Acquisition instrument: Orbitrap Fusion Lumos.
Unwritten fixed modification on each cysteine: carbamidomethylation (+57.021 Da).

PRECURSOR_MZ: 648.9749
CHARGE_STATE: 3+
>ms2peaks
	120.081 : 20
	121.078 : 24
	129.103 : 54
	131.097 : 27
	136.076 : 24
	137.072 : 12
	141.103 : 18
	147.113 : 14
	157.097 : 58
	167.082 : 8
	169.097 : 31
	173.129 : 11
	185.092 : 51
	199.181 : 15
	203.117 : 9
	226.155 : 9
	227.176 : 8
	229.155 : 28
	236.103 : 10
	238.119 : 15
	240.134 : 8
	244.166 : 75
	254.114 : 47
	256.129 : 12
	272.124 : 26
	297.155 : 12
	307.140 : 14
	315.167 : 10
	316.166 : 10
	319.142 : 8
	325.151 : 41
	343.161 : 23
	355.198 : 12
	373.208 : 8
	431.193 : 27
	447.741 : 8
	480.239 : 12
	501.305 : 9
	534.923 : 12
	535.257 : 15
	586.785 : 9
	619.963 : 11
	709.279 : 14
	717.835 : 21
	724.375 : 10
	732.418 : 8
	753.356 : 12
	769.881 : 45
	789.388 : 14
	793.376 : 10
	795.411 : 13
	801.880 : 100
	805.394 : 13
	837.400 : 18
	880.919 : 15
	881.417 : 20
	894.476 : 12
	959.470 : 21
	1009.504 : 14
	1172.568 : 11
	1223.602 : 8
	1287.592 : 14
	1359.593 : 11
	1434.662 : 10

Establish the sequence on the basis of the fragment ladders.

A neutral mass of 1943.903 Da follows from the precursor at m/z 648.9749 with charge 3+.

y ladder as read from the C-terminus, with water plus a proton (19.018) as the base:
y1 147.113: +128.095 = K
y2 244.166: +97.053 = P
y3 373.208: +129.042 = E
y4 501.305: +128.097 = K
y6 795.411: +294.106 = perhaps F + M(+15.99), or M + Y (order unknown)
y7 894.476: +99.065 = V
y8 1009.504: +115.028 = D
y9 1172.568: +163.064 = Y
y10 1287.592: +115.024 = D
y11 1434.662: +147.070 = F
MH+ minus the last y ion: 510.25 = a stretch that the mass alone does not identify

From a start of one proton (1.007), the b ions read from the N-terminal end:
b2 185.092: +184.085 = perhaps P + S (order unknown)
b3 272.124: +87.032 = S
b4 343.161: +71.037 = A

Across the two ladders, b 343.161 to the complement of y 1434.662: 168.09 = perhaps A + P (order unknown)

Sequence with mass gaps: [gap 184.085]SA[gap 168.09]FDYDV[gap 294.106]KEPK.

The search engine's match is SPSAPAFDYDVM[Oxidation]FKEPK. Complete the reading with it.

SP accounts for the 184.085 gap (calc. 184.085).
PA accounts for the 168.09 gap (calc. 168.090).
M[Oxidation]F accounts for the 294.106 gap (calc. 294.104).
Total: 1943.898 Da calculated, 1943.903 Da from the precursor.

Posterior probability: 99%
Fragment assignments: 147.113 = y1+; 244.166 = y2+; 373.208 = y3+; 501.305 = y4+; 795.411 = y6+; 894.476 = y7+; 447.741 = y7++; 1009.504 = y8+; 1172.568 = y9+; 586.785 = y9++; 1287.592 = y10+; 1434.662 = y11+; 717.835 = y11++; 753.356 = y12++; 801.880 = y13++; 837.400 = y14++; 880.919 = y15++; 619.963 = y16+++; 185.092 = b2+; 272.124 = b3+; 343.161 = b4+; 129.103 = y1-H2O+; 226.155 = y2-H2O+; 355.198 = y3-H2O+; 1223.602 = y10-CH4SO+; 769.881 = y13-CH4SO++; 805.394 = y14-CH4SO++; 167.082 = b2-H2O+; 254.114 = b3-H2O+; 325.151 = b4-H2O+; 157.097 = a2+; 315.167 = a4+; 141.103 = internal-AP-CO; 169.097 = internal-AP; 238.119 = internal-PSA-H2O; 240.134 = internal-APA; 256.129 = internal-PSA; 316.166 = internal-PAF; 431.193 = internal-PAFD; 709.279 = internal-PAFDYD; 120.081 = Imm-F; 136.076 = Imm-Y; 881.417 = y15++ iso1